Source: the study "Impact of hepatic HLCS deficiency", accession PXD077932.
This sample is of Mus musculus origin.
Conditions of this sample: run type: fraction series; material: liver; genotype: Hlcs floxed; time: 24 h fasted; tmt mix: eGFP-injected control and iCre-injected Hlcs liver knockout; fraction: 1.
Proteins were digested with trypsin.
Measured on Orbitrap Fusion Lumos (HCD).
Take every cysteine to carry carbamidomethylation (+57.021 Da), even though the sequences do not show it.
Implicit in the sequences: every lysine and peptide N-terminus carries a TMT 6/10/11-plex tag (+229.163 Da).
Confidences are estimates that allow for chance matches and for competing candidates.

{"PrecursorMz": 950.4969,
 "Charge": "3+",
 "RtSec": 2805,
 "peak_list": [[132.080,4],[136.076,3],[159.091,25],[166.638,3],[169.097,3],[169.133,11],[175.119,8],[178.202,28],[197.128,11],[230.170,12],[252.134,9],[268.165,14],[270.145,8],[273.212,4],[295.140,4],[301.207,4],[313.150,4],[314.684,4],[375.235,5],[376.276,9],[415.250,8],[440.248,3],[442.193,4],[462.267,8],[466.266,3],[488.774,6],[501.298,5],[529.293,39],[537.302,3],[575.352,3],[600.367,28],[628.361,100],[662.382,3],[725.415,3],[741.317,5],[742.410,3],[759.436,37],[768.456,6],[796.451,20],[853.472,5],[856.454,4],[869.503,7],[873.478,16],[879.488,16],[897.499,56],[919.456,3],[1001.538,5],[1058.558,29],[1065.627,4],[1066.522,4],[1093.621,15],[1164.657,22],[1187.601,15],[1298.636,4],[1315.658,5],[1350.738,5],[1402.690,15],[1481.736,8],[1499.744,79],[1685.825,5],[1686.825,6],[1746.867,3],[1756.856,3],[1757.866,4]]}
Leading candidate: ANNVPATPVAWPSQEGQNPSLSSIR
Confidence: confident
Not ruled out: -
Theoretical neutral mass: 2848.4671 Da
Mass error: +0.6 ppm
Explained intensity: 91%
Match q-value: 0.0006
Protein: Carbamoyl-phosphate synthase [ammonia], mitochondrial (Cps1, Q8C196)
Residues: 1400-1424
Organism: Mus musculus
Peaks accounted for: 159.091 = immonium W, 169.097 = int PA, 169.133 = int VP-CO, 175.119 = y1, 197.128 = int VP, 230.170 = cleaved tag, 252.134 = int PAT-H2O, 268.165 = int VPA, 270.145 = int PAT, 273.212 = a1, 295.140 = int PSQ-H2O, 301.207 = b1, 313.150 = int PSQ, 375.235 = y3, 415.250 = b2, 442.193 = int PSQE, 462.267 = y4, 466.266 = int PATPV, 501.298 = a3, 529.293 = b3, 537.302 = int PATPVA, 575.352 = y5, 600.367 = a4, 628.361 = b4, 662.382 = y6, 725.415 = b5, 742.410 = y7-NH3, 759.436 = y7, 768.456 = a6, 796.451 = b6, 856.454 = y8-NH3, 869.503 = a7, 873.478 = y8, 879.488 = b7-H2O, 897.499 = b7, 919.456 = y17-H2O²⁺, 1001.538 = y9, 1058.558 = y10, 1065.627 = a9, 1093.621 = b9, 1164.657 = b10, 1187.601 = y11, 1298.636 = y12-NH3, 1315.658 = y12, 1350.738 = b11, 1402.690 = y13, 1481.736 = y14-H2O, 1499.744 = y14, 1685.825 = y15, 1686.825 = y15+i, 1756.856 = y16, 1757.866 = y16+i